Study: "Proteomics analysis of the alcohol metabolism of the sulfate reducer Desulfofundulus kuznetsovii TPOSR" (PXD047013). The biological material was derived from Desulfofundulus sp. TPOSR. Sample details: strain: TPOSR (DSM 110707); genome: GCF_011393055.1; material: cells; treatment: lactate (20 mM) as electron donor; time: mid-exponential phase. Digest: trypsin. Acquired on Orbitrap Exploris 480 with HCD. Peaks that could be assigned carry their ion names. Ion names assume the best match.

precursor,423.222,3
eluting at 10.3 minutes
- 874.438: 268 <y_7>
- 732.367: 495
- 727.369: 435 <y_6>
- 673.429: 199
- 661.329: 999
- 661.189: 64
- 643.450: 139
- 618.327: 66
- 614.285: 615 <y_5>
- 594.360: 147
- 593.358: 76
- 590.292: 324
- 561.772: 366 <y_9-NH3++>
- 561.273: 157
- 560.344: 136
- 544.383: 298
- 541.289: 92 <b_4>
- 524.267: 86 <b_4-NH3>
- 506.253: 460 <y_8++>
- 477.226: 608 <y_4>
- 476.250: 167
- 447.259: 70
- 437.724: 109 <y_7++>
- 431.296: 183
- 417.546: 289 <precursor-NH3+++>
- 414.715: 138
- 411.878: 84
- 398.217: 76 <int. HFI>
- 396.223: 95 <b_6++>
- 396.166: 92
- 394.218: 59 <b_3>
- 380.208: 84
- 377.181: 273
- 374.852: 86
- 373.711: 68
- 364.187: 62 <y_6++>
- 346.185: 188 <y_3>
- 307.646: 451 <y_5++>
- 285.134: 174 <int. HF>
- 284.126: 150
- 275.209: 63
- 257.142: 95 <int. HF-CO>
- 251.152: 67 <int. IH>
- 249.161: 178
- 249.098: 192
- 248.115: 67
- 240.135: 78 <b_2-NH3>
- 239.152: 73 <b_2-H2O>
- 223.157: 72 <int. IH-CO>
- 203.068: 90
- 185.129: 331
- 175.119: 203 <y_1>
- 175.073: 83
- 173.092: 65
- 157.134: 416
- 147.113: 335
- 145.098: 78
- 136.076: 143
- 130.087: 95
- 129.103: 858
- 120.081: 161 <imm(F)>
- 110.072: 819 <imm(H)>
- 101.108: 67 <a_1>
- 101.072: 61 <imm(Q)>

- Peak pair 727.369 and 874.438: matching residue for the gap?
  Spacing 147.069 -> phenylalanine (F), residue mass 147.068.

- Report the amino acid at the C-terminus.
  R, that is, arginine.

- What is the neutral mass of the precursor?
  Using (m/z − 1.00728) × 3, the mass is 1266.644 Da.

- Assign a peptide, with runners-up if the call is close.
  KQHFIHMNGR
Match confidence: 0.99
Other candidates: none